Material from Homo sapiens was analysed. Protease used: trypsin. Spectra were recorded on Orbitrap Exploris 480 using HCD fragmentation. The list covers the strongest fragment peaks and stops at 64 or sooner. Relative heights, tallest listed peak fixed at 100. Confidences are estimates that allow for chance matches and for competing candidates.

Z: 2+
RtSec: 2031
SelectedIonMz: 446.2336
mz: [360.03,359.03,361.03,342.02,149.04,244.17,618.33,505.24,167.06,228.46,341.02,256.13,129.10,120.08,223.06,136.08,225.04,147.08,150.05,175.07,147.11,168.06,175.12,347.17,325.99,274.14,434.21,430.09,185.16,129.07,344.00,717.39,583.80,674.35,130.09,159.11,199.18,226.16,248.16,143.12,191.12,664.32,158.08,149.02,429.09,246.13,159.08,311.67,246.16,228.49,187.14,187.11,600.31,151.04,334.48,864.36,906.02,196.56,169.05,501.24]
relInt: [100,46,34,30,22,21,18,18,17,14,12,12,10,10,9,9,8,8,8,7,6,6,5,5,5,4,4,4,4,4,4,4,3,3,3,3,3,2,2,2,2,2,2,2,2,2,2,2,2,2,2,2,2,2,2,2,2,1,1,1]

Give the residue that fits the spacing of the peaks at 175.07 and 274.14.
Observed 99.07, residue mass 99.07, matched to valine (V).

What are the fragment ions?
y1-H2O = 129.10 | y1-NH3 = 130.09 | a2 = 147.08 | y1 = 147.11 | b2 = 175.07 | y2-H2O = 226.16 | y2 = 244.17 | b3-H2O = 256.13 | b3 = 274.14 | y3 = 347.17 | y4 = 434.21 | y5 = 505.24 | y6-H2O = 600.31 | y6 = 618.33 | y7 = 717.39

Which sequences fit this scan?
  SSVLASCPK 99%

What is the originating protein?
Transcription factor A, mitochondrial (TFAM, Q00059), residues 43 to 51.